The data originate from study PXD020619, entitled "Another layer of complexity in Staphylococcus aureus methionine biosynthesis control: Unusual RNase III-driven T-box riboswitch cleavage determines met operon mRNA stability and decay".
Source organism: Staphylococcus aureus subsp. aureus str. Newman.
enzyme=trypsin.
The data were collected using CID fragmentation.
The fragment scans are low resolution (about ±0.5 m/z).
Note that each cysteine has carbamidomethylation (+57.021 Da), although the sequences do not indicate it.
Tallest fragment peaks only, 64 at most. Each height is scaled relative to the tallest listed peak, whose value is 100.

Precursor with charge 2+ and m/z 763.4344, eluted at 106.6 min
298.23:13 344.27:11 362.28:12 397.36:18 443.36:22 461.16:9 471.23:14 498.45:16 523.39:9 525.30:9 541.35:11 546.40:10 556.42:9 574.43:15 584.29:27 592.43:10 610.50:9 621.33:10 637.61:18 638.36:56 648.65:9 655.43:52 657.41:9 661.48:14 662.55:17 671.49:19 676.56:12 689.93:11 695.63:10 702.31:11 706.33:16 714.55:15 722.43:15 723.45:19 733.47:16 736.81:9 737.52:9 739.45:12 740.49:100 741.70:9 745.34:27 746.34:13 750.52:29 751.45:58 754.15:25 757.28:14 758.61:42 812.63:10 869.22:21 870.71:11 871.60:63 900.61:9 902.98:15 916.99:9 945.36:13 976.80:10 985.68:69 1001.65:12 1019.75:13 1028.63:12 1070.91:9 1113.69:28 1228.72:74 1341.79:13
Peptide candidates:
#1 LAIDQNIPYTVLR(+10) (possible, 50%)
#2 IAIDQNIPYTVLR(+10) (possible, 50%)
Identified fragments for the leading candidate: y2+ or b3+ (298.23), y3+ (397.36), y4+ (498.45), b5-H2O+ (523.39), b5+ (541.35), b6-NH3+ (638.36), b6+ (655.43), y5+ (661.48), y11++ (671.49), a7+ or y6-H2O+ (740.49), b7-H2O+ (750.52), b7-NH3+ (751.45), y6+ (758.61), y7+ (871.60), y8+ (985.68), b9+ (1028.63), y9+ (1113.69), y10+ (1228.72), y11+ or b12+ (1341.79)